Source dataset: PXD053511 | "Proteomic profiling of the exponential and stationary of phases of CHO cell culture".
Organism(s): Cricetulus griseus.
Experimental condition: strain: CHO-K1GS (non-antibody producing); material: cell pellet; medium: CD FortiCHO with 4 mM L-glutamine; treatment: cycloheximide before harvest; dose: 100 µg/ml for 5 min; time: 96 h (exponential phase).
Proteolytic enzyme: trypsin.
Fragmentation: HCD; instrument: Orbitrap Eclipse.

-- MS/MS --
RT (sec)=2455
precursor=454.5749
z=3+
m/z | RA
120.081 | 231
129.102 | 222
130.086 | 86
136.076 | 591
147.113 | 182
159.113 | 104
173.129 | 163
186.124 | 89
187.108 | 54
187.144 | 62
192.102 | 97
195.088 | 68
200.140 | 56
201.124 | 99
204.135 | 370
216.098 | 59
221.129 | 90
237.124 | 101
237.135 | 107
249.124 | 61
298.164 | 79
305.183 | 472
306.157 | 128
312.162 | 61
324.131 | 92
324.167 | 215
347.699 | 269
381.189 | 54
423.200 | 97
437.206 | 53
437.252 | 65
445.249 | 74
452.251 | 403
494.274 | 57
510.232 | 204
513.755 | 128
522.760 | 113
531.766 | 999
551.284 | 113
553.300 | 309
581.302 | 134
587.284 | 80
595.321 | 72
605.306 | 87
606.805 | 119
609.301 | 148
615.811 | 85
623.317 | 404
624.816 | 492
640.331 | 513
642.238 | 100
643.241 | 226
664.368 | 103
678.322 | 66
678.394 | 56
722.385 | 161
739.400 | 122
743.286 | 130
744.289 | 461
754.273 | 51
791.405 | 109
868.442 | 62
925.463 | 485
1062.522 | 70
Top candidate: LSVHGEVSTFTGK
Confidence: 99%
PTMs: none | Theoretical neutral mass: 1360.6987 Da | Bonds covered: 12 of 12 | Measured neutral mass: 1360.703 Da
Assignments:
147.113 → y_1+
204.135 → y_2+
305.183 → y_3+
452.251 → y_4+
553.300 → y_5+
640.331 → y_6+
739.400 → y_7+
868.442 → y_8+
925.463 → y_9+
1062.522 → y_10+
531.766 → y_10++
581.302 → y_11++
624.816 → y_12++
201.124 → b_2+
437.252 → b_4+
494.274 → b_5+
623.317 → b_6+
312.162 → b_6++
722.385 → b_7+
129.102 → y_1-H2O+
130.086 → y_1-NH3+
186.124 → y_2-H2O+
187.108 → y_2-NH3+
522.760 → y_10-H2O++
615.811 → y_12-H2O++
605.306 → b_6-H2O+
791.405 → b_8-H2O+
173.129 → a_2+
595.321 → a_6+
195.088 → int. HG
221.129 → int. TF-CO
237.135 → int. VH
249.124 → int. TF
306.157 → int. SVH-H2O
324.131 → int. HGE
324.167 → int. SVH
381.189 → int. SVHG
423.200 → int. VHGE
437.206 → int. STFT
120.081 → imm. F